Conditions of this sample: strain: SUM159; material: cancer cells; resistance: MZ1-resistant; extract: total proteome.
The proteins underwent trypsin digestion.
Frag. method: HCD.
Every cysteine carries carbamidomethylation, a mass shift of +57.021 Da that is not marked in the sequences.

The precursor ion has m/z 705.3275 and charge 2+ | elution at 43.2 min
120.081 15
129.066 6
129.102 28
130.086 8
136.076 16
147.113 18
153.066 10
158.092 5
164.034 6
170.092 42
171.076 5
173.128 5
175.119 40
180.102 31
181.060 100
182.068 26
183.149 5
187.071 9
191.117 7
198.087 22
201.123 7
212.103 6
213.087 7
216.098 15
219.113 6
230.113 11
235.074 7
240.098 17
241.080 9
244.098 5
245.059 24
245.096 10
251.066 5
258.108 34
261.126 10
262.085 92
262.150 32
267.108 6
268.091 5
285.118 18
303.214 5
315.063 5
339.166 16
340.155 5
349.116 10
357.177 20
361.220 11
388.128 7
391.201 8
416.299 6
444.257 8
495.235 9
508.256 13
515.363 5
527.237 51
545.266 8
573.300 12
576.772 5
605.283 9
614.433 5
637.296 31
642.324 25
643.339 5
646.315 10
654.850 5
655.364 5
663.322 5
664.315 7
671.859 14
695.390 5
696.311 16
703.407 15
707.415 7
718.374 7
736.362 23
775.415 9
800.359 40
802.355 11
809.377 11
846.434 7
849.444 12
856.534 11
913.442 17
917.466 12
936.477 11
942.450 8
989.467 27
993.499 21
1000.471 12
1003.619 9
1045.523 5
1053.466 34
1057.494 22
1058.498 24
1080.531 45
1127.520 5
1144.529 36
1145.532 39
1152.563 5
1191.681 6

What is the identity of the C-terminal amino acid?
R (arginine).

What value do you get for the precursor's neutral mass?
Subtract 1.00728 from the m/z and multiply the result by 2: 1408.640 Da.

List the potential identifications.
QEVPM[Oxidation]YTGPESR
Probability: 90%

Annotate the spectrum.
- immonium Y, 136.076
- y1-NH3+, 158.092
- y1+, 175.119
- a2+, 230.113
- b2-H2O+, 240.098
- b2-NH3+, 241.080
- b2+, 258.108
- y2+, 262.150
- b3-H2O+, 339.166
- b3+, 357.177
- y9-CH4SO++, 495.235
- y9++, 527.237
- y5+, 545.266
- y10++, 576.772
- y6+, 646.315
- precursor-H2O++, 696.311
- y7+, 809.377
- y9-CH4SO+, 989.467
- y9+, 1053.466

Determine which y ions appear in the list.
y1, y2, y5, y6, y7, y9 and y10.